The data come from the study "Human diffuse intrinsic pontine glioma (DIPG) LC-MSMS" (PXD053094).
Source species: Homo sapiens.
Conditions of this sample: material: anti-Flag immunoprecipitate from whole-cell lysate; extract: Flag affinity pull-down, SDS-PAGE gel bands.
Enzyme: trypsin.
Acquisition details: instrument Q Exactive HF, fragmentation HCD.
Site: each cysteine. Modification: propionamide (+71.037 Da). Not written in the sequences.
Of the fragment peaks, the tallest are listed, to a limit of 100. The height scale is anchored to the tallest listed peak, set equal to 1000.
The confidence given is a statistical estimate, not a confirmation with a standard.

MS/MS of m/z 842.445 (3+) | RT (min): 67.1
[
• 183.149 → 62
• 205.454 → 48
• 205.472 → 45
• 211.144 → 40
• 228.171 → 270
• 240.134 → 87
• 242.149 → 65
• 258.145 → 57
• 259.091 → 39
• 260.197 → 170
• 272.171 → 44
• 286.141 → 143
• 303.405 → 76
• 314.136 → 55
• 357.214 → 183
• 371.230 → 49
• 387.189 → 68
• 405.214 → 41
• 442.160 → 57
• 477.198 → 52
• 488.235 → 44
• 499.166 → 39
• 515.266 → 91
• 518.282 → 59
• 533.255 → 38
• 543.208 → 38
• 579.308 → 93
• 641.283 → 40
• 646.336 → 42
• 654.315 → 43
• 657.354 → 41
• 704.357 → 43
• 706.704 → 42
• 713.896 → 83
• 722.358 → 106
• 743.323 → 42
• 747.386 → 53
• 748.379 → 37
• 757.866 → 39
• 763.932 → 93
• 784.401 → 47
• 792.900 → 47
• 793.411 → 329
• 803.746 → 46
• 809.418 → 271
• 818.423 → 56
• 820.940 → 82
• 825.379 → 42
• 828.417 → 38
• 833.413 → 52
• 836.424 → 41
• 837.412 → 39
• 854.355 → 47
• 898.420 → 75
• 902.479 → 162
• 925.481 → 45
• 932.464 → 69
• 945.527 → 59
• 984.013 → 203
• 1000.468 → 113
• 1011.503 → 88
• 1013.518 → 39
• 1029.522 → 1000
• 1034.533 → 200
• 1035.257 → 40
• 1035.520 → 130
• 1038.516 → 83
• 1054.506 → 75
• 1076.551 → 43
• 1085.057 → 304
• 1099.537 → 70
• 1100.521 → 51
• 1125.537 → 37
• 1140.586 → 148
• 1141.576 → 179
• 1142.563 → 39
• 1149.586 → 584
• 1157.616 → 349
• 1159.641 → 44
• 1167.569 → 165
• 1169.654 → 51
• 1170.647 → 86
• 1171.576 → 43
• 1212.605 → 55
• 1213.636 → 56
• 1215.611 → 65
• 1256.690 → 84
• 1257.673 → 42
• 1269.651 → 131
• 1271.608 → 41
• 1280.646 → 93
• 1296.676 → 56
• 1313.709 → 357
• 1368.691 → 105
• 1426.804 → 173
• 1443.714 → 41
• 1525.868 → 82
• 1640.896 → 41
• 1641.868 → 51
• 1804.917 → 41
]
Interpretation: VKETTYYDVLGVKPNATQEELK (confidence 99%)
Modifications: none | Theoretical neutral mass: 2524.3061 Da | Species: Homo sapiens
What each peak is:
b2-NH3: 211.144
b2: 228.171
int KE-H2O: 240.134
int KE: 258.145
int EE: 259.091
y2: 260.197
b3: 357.214
y3-H2O: 371.230
int YYD: 442.160
y9(2+): 515.266
y4: 518.282
int TYYD: 543.208
y10(2+): 579.308
y5: 646.336
y12(2+): 657.354
b6-H2O: 704.357
y13(2+): 713.896
b6: 722.358
y6: 747.386
y21(3+): 809.418
y7: 818.423
y15(2+): 820.940
prec-H2O(3+): 836.424
y16(2+): 902.479
y8: 932.464
y17(2+): 984.013
b8: 1000.468
y9-H2O: 1011.503
y9: 1029.522
y18(2+): 1034.533
y19-NH3(2+): 1076.551
y19(2+): 1085.057
b9: 1099.537
y10-NH3: 1140.586
y20(2+): 1149.586
y10: 1157.616
b10: 1212.605
y21(2+): 1213.636
y11: 1256.690
b11: 1269.651
y12-NH3: 1296.676
y12: 1313.709
b12: 1368.691
y13: 1426.804
y14: 1525.868
y15: 1640.896